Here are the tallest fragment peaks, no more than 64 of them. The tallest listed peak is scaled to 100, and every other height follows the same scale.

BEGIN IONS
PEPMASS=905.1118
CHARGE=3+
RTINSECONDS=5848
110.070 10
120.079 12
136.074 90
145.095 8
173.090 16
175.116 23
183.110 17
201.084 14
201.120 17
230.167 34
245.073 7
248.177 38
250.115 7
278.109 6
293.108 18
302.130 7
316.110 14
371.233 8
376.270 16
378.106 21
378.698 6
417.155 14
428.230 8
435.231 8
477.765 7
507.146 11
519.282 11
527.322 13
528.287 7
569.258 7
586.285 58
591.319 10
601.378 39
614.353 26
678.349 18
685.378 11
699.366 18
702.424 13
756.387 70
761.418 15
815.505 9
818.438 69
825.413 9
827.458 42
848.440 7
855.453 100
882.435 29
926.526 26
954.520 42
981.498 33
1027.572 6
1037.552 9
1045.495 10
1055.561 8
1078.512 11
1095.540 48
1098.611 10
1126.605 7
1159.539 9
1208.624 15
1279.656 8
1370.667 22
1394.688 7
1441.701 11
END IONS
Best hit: NRTVDIGVVTAEDALNYGFSGVM(+15.99)LR [99%]
Elemental formula: C117H189N33O39S
Precursor mass error: -14.9 ppm
Share of listed intensity explained: 82%
Bond coverage: 17 of 24
From protein: NADH dehydrogenase [ubiquinone] iron-sulfur protein 2, mitochondrial (Ndufs2, Q91WD5)
Residues: 270-294
Organism: Mus musculus
Order taken from the database: N1-D5, E12-D13, G21-V22, M23-L24
Ion assignments:
y(1)	175.12
y(3)	435.23
y(5)	591.32
y(6)	678.35
y(7)	825.41
y(8)	882.44
y(9)	1045.50
y(10)	1159.54
b(5)	586.29
b(6)	699.37
b(7)	756.39
b(7)²⁺	378.70
b(8)	855.45
b(8)²⁺	428.23
b(9)	954.52
b(9)²⁺	477.77
b(10)	1055.56
b(10)²⁺	528.29
b(11)	1126.61
b(13)	1370.67
b(14)	1441.70
y(3)-CH4SO	371.23
y(5)-CH4SO	527.32
y(6)-CH4SO	614.35
y(7)-CH4SO	761.42
y(8)-CH4SO	818.44
y(9)-CH4SO	981.50
y(10)-CH4SO	1095.54
y(11)-CH4SO	1208.62
y(12)-CH4SO	1279.66
y(13)-CH4SO	1394.69
b(5)-NH3	569.26
b(10)-H2O	1037.55
b(10)-H2O²⁺	519.28
a(8)	827.46
a(9)	926.53
a(10)	1027.57
a(11)	1098.61
TA-CO internal	145.10
TA internal	173.09
TV-H2O internal	183.11
AE internal	201.08
TV internal	201.12
ED internal	245.07
NY-CO internal	250.12
NY internal	278.11
TAE internal	302.13
AED internal	316.11
TAED internal	417.16
immonium F	120.08
immonium Y	136.07

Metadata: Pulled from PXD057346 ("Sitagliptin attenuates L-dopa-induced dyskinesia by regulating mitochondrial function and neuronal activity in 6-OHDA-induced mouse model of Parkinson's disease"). The sample was obtained from Mus musculus. Recorded for this sample: run type: fraction series; material: striatum; mixed conditions: vehicle + L-dopa and sitagliptin + L-dopa; fraction: fraction 01. The proteins underwent trypsin digestion. Setup: Orbitrap Exploris 240, HCD.